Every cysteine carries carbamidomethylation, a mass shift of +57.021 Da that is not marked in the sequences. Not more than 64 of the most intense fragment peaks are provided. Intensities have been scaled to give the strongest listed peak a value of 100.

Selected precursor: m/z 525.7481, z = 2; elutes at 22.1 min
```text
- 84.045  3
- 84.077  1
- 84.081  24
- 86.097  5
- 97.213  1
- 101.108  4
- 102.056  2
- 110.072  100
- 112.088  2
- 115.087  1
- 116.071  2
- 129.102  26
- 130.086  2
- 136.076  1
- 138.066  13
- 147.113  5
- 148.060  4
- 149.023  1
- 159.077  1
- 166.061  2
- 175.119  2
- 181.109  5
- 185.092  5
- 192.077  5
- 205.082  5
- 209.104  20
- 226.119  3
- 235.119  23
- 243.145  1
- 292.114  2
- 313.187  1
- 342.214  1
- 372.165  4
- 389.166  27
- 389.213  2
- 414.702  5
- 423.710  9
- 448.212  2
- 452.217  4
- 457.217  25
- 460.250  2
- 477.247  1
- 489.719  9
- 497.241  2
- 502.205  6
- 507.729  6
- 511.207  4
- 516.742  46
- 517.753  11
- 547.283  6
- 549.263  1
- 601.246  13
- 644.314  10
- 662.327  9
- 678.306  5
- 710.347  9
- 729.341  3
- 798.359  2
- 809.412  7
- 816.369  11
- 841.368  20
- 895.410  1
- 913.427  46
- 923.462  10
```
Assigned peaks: 148.060 is y_1 +E | 205.082 is y_2 +G | 292.114 is y_3 +S | 389.166 is y_4 +P | 601.246 is y_6 +PD | 729.341 is y_7 +K | 816.369 is y_8 +S | 913.427 is y_9 +P | 457.217 is y_9^2 | 235.119 is b_2 +HP | 662.327 is b_6 | 423.710 is b_8^2 +PS | 452.217 is b_9^2 +G | 798.359 is y_8-18 | 895.410 is y_9-18 | 448.212 is y_9-18^2 | 644.314 is b_6-18 | 414.702 is b_8-18^2 | 516.742 is precursor-18^2 | 185.092 is internal PS | 313.187 is internal PSK | 84.045 is immonium E-18 | 84.081 is immonium K-17 | 101.108 is immonium K | 102.056 is immonium E | 110.072 is immonium H
Proposed peptide: HPSKPDPSGE - 0.99
Modified residues: none | Monoisotopic mass: 1049.4778 Da | Share of listed intensity explained: 65% | Protein: Histone-binding protein RBBP4 (RBBP4, Q09028) | Residues: 157-166 | Organism: Homo sapiens | Order taken from the database: P5-D6
Looks chimeric with: KNVYSANQK, 2+, precursor 526.28. Ions: 147.113 is y_1 | 243.145 is b_2 | 342.214 is b_3 | 389.213 is y_3 | 460.250 is y_4 | 547.283 is y_5 | 710.347 is y_6 | 809.412 is y_7 | 923.462 is y_8

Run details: Origin (species): Homo sapiens. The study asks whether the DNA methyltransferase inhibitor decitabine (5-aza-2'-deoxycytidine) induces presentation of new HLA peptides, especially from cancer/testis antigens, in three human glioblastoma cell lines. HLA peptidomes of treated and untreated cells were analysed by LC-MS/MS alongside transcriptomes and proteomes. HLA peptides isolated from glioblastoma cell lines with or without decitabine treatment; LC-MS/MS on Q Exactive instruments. Sample conditions: material: glioblastoma cell line cells. Which fragmentation method? HCD.